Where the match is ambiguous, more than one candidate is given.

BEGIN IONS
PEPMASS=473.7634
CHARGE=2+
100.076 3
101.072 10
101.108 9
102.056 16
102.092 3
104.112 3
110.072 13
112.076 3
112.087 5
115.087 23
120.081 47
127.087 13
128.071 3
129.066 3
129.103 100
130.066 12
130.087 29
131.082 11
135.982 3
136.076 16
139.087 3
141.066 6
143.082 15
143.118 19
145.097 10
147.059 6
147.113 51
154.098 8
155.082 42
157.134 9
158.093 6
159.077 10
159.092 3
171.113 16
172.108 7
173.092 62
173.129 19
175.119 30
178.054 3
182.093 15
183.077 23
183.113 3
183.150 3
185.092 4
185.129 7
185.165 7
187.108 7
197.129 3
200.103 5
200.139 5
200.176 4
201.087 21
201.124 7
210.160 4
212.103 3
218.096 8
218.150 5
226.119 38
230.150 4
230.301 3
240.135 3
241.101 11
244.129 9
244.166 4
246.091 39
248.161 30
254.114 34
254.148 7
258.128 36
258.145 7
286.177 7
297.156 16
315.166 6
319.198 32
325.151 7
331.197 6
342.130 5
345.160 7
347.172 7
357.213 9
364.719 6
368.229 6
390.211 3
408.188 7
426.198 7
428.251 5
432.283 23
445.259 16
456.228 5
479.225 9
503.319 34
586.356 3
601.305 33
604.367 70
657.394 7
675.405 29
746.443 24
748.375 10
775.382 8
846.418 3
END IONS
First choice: EAAATALATK
Estimated probability: 99%
Close rivals: none close
Modified residues: none
Monoisotopic mass: 945.5131 Da
Share of listed intensity explained: 46%
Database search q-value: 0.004
Protein: Large ribosomal subunit protein uL4 (Rpl4, Q9D8E6)
Position in protein: 355-364
Precursor neutral mass: 945.512 Da
Peak annotations:
m/z 101.11: immonium K
m/z 102.06: a1
m/z 129.10: y1-H2O
m/z 130.09: y1-NH3
m/z 147.11: y1
m/z 173.09: a2
m/z 183.08: b2-H2O
m/z 201.09: b2
m/z 230.15: y2-H2O
m/z 244.13: a3
m/z 248.16: y2
m/z 254.11: b3-H2O
m/z 286.18: int TAL
m/z 315.17: int AAAT
m/z 319.20: y3
m/z 325.15: b4-H2O
m/z 357.21: int ATAL
m/z 364.72: y8-H2O 2+
m/z 426.20: b5-H2O
m/z 432.28: y4
m/z 503.32: y5
m/z 586.36: y6-H2O
m/z 604.37: y6
m/z 657.39: y7-H2O
m/z 675.41: y7
m/z 746.44: y8

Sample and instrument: The sample derives from Mus musculus. Proteolytic enzyme: trypsin. Instrument = Q Exactive HF. Fragment peaks have been charge-reduced to 1+ wherever their charge could be determined.